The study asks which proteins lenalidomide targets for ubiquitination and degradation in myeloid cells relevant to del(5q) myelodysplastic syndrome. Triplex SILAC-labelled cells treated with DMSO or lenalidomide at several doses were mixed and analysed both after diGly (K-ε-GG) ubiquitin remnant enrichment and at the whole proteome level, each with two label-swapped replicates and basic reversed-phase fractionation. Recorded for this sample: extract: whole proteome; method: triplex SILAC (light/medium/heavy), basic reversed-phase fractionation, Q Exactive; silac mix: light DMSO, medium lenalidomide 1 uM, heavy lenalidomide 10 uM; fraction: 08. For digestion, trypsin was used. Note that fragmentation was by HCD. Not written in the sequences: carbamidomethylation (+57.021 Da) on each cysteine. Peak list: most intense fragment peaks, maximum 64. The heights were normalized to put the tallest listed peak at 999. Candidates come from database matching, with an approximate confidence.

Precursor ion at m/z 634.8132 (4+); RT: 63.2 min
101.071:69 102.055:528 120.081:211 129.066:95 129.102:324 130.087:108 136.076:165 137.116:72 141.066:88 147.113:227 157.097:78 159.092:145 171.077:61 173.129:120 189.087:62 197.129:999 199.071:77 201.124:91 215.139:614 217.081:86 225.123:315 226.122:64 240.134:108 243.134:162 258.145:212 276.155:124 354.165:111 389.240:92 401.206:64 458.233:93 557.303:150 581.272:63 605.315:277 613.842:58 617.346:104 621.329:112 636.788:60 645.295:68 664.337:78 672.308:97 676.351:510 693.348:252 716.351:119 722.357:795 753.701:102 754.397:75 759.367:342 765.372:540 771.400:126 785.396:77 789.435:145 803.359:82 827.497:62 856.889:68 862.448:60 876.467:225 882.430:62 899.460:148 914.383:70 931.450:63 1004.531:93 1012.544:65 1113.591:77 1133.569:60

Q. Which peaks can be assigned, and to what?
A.
- y1, 147.113
- y2, 276.155
- y3, 389.240
- y5, 605.315
- y6, 676.351
- y7, 789.435
- y8, 876.467
- y9, 1004.531
- y10, 1133.569
- y17+++, 664.337
- y18+++, 693.348
- y19+++, 722.357
- y20+++, 765.372
- b2, 243.134
- y1-H2O, 129.102
- y1-NH3, 130.087
- y2-H2O, 258.145
- b2-H2O, 225.123
- b3-H2O, 354.165
- a1, 102.055
- a2, 215.139
- int(SL-CO), 173.129
- int(ES-CO), 189.087
- int(ES-H2O), 199.071
- int(SL), 201.124
- int(ES), 217.081
- int(LASE), 401.206
- immonium Q, 101.071

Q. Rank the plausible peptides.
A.
#1 ELESSEDRLDKTEQSLASELEK 99%